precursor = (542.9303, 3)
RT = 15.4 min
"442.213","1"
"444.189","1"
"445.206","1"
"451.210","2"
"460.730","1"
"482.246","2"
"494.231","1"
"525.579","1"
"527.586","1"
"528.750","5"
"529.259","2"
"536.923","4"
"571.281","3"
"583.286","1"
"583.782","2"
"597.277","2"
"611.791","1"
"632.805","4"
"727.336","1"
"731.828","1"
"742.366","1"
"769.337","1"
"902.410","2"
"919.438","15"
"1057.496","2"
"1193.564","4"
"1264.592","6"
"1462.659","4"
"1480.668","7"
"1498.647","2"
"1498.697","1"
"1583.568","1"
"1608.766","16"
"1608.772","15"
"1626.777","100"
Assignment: RRGEFSADHHASEK (0.90)
Mods: none
Monoisotopic mass: 1625.7659 Da
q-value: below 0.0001
Residues whose order the peaks leave open: R1-D8, S12-E13
Peak assignments:
451.21 → b8-H2O 2+
482.25 → b4-NH3
528.75 → b9 2+
536.92 → parent-H2O 3+
571.28 → y5
597.28 → b10 2+
632.81 → b11 2+
727.34 → y13-NH3 2+
731.83 → b13-H2O 2+
902.41 → b8-NH3
919.44 → b8
1193.56 → b10
1264.59 → b11
1462.66 → b13-H2O
1480.67 → b13
1626.78 → parent

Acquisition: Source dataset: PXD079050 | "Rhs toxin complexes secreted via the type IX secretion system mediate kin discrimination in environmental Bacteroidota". The sample was prepared from Chryseobacterium nematophagum. The study asks how Rhs toxin complexes (RtnA, RtnB, RtnC) of Chryseobacterium nematophagum are secreted and whether secretion depends on the type IX secretion system. Culture supernatant proteins (secretomes) from wild type and a T9SS mutant were compared by label-free proteomics, three replicates each. Recorded for this sample: material: culture supernatant (secreted proteins); genotype: wild type; time: overnight culture; extract: TCA precipitation. Proteolytic enzyme: trypsin. MS used: timsTOF HT.